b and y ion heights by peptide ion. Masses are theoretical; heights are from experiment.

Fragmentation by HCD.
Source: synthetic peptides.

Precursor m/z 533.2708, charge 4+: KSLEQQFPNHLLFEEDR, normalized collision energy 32
m/z:175.119, i:43, label:y1; m/z:216.134, i:4, label:b2; m/z:290.146, i:25, label:y2
m/z:293.663, i:11, label:b5²⁺; m/z:329.218, i:12, label:b3; m/z:348.153, i:5, label:y5²⁺
m/z:357.693, i:10, label:b6²⁺; m/z:419.188, i:22, label:y3; m/z:423.879, i:7, label:y10³⁺
m/z:431.227, i:3, label:b7²⁺; m/z:458.261, i:27, label:b4; m/z:529.767, i:30, label:y8²⁺
m/z:548.231, i:33, label:y4; m/z:586.320, i:27, label:b5; m/z:586.788, i:17, label:y9²⁺
m/z:605.304, i:13, label:b10²⁺; m/z:635.315, i:100, label:y10²⁺; m/z:661.846, i:12, label:b11²⁺
m/z:695.299, i:41, label:y5; m/z:708.849, i:34, label:y11²⁺; m/z:714.378, i:42, label:b6
m/z:718.388, i:11, label:b12²⁺; m/z:808.384, i:47, label:y6; m/z:921.468, i:28, label:y7
m/z:1058.526, i:12, label:y8; m/z:1172.569, i:3, label:y9

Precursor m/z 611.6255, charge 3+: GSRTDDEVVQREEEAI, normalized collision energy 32
m/z:132.102, i:32, label:y1; m/z:203.139, i:14, label:y2; m/z:301.162, i:2, label:b3
m/z:381.157, i:3, label:b7²⁺; m/z:430.691, i:2, label:b8²⁺; m/z:517.237, i:6, label:b5
m/z:622.305, i:5, label:b11²⁺; m/z:632.263, i:14, label:b6; m/z:686.826, i:6, label:b12²⁺
m/z:746.368, i:4, label:y6; m/z:751.348, i:29, label:b13²⁺; m/z:761.306, i:29, label:b7
m/z:815.869, i:100, label:b14²⁺; m/z:851.387, i:51, label:b15²⁺; m/z:860.374, i:20, label:b8
m/z:874.427, i:11, label:y7; m/z:959.443, i:3, label:b9; m/z:973.495, i:10, label:y8
m/z:1087.501, i:1, label:b10

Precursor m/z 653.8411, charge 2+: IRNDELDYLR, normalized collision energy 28
m/z:175.119, i:33, label:y1; m/z:451.266, i:100, label:y3; m/z:499.262, i:25, label:b4
m/z:628.305, i:17, label:b5; m/z:679.377, i:17, label:y5; m/z:808.420, i:25, label:y6
m/z:856.416, i:100, label:b7; m/z:1019.479, i:25, label:b8; m/z:1037.490, i:25, label:y8
m/z:1132.563, i:25, label:b9

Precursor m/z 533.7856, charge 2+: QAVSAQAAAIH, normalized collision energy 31
m/z:156.077, i:100, label:y1; m/z:200.103, i:47, label:b2; m/z:269.161, i:25, label:y2
m/z:299.171, i:33, label:b3; m/z:305.669, i:6, label:y6²⁺; m/z:340.198, i:22, label:y3
m/z:341.188, i:7, label:y7²⁺; m/z:384.704, i:4, label:y8²⁺; m/z:386.203, i:4, label:b4
m/z:411.235, i:22, label:y4; m/z:434.238, i:3, label:y9²⁺; m/z:457.241, i:4, label:b5
m/z:482.272, i:36, label:y5; m/z:610.331, i:25, label:y6; m/z:681.368, i:29, label:y7
m/z:768.400, i:64, label:y8; m/z:867.468, i:33, label:y9; m/z:911.495, i:2, label:b10
m/z:938.505, i:5, label:y10

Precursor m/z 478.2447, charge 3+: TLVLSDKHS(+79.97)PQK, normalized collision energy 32
m/z:147.113, i:57, label:y1; m/z:215.139, i:100, label:b2; m/z:314.207, i:11, label:b3
m/z:372.224, i:36, label:y3; m/z:460.205, i:9, label:y7²⁺; m/z:503.721, i:39, label:y8²⁺
m/z:539.223, i:6, label:y4; m/z:560.263, i:76, label:y9²⁺; m/z:609.798, i:65, label:y10²⁺
m/z:666.340, i:10, label:y11²⁺; m/z:676.281, i:13, label:y5; m/z:804.376, i:15, label:y6
m/z:919.403, i:7, label:y7; m/z:1006.435, i:31, label:y8